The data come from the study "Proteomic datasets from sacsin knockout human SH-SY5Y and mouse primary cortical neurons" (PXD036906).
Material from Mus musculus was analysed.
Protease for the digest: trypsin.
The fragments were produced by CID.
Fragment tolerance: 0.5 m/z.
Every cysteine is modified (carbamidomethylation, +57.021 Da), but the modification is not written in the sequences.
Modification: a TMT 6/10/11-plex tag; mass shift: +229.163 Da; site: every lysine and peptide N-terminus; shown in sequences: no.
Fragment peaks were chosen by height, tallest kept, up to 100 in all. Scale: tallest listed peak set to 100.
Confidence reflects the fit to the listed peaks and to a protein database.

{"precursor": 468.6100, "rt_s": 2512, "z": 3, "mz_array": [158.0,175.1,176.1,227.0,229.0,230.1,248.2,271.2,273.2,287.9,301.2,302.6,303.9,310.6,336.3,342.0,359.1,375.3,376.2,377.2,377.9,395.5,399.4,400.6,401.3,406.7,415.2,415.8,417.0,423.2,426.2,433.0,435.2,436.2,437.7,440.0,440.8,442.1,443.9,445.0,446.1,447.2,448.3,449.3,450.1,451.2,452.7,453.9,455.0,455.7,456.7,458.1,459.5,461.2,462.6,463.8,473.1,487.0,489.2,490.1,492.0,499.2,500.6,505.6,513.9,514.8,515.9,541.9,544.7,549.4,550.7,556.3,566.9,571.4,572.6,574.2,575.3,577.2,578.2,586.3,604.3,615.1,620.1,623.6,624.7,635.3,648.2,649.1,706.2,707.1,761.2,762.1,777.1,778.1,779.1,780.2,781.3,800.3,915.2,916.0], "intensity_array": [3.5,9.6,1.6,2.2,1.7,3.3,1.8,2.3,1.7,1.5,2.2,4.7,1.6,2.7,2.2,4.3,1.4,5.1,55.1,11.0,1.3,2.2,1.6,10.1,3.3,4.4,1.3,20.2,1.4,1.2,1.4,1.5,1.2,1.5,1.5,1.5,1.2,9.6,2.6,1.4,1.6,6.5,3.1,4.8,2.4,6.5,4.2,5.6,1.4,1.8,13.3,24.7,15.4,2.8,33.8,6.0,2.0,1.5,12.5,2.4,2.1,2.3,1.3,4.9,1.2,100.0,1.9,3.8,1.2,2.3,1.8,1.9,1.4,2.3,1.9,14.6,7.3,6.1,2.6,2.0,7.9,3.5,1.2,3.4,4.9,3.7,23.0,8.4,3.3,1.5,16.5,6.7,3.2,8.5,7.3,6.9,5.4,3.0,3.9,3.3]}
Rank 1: VASSPEDLK
Est. probability: 99%
Other possibilities: none in contention
Modified residues: only the fixed ones; Monoisotopic mass: 1402.8073 Da; Matched intensity: 51%; From protein: Small ribosomal subunit protein mS27 (Mrps27, Q8BK72); Residues: 266-274; Taxon: Mus musculus
Peak identities: {"a1": 301.2, "y1": 376.2, "y1 13C": 377.2, "b6^2": 400.6, "y5^2": 415.8, "b7^2": 458.1, "y6^2": 459.5, "precursor-H2O^3": 462.6, "y2": 489.2, "y2 13C": 490.1, "b8^2": 514.8, "b4": 574.2, "b4 13C": 575.3, "y3": 604.3, "b6": 800.3}